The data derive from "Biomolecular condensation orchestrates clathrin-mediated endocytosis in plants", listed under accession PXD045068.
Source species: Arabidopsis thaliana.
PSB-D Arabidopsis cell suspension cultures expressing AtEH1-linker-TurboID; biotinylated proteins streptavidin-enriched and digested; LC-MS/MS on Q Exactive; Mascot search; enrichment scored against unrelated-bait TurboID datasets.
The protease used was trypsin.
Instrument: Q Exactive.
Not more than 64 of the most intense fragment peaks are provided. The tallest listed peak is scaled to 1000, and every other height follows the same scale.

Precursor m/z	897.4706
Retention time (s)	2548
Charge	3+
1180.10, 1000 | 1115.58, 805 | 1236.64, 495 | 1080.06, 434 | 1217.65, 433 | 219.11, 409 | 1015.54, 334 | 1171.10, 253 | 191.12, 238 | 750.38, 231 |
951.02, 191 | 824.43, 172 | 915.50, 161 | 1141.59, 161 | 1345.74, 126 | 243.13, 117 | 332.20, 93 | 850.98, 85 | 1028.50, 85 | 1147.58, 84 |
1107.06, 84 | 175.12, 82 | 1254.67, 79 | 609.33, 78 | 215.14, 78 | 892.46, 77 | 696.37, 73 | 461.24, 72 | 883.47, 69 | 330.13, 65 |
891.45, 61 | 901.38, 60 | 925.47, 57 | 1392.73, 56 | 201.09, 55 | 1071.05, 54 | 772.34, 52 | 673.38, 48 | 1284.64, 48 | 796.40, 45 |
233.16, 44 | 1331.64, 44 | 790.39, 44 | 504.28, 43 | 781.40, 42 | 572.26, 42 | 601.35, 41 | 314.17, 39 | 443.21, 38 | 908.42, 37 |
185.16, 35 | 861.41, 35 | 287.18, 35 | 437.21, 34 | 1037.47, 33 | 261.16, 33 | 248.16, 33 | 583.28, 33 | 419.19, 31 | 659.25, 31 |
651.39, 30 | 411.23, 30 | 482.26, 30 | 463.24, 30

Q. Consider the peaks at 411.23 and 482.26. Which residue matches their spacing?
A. Peak-to-peak difference 71.03; matches alanine (A), residue mass 71.04.

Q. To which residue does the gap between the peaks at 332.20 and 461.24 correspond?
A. Here the gap is 129.04, a match for glutamate (E) with its residue mass of 129.04.

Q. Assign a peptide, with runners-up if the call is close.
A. AFIEAEEAEELLKPLKEPGNAYTK
Conf.: secure

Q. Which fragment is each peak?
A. {"a2+": 191.12, "internal EA": 201.09, "internal IE-CO": 215.14, "b2+": 219.11, "internal FI-CO": 233.16, "internal IE": 243.13, "y2+": 248.16, "internal FI": 261.16, "internal IEA": 314.17, "internal EAE": 330.13, "b3+": 332.20, "y3+": 411.23, "internal IEAE": 443.21, "b4+": 461.24, "y4+": 482.26, "y11++": 609.33, "y12++": 673.38, "y7+": 750.38, "y15++": 850.98, "y16++": 915.50, "y17++": 951.02, "y18++": 1015.54, "y19-H2O++": 1071.05, "y19++": 1080.06, "y20-NH3++": 1107.06, "y20++": 1115.58, "y21-H2O++": 1171.10, "y21++": 1180.10, "y11+": 1217.65, "y22++": 1236.64, "y12+": 1345.74}

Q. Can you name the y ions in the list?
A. y2, y3, y4, y7, y11, y12, y15, y16, y17, y18, y19, y20, y21 and y22.

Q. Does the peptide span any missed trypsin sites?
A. 1, C-terminal to K16.

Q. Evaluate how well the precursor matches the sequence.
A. m/z (calc) = 897.4690; error = +1.8 ppm.

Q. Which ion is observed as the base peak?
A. m/z 1180.10: y21++, the last 21 residues (EAEEAEELLKPLKEPGNAYTK), charge 2+.